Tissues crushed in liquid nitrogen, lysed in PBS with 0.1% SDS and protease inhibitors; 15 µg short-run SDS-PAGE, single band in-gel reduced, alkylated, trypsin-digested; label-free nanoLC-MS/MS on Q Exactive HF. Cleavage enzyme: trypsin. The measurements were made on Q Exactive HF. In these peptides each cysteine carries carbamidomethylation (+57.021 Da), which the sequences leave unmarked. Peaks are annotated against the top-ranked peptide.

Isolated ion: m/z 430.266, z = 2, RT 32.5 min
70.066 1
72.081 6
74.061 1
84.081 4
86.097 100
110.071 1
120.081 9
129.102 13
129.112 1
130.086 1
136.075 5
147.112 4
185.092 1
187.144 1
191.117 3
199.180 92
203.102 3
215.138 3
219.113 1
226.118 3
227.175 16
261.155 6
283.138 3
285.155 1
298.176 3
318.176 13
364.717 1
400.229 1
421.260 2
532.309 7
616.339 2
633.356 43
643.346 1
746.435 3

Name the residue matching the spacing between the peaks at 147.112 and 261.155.
The observed gap, 114.043, agrees with the residue mass of asparagine (N), 114.043.

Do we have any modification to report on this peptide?
No reportable modification.

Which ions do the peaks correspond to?
86.097 Imm-L/I, 199.180 a2, 633.356 y6, 227.175 b2, 318.176 y3, 129.102 y1-H2O, 532.309 y5, 261.155 y2, 84.081 Imm-K-NH3, 147.112 y1, 203.102 internal TT, 215.138 internal IT, 746.435 y7, 421.260 p-H2O(2+), 74.061 Imm-T, 130.086 y1-NH3, 285.155 internal LGN, 187.144 internal IT-CO, 185.092 internal TT-H2O, 364.717 y7-H2O(2+)

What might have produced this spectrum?
LITTLGNK
Assignment confidence: secure

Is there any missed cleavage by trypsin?
No missed cleavages.

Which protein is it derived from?
Proteasome subunit alpha type (100118637, A0A7M7GCB5), residues 108 to 115.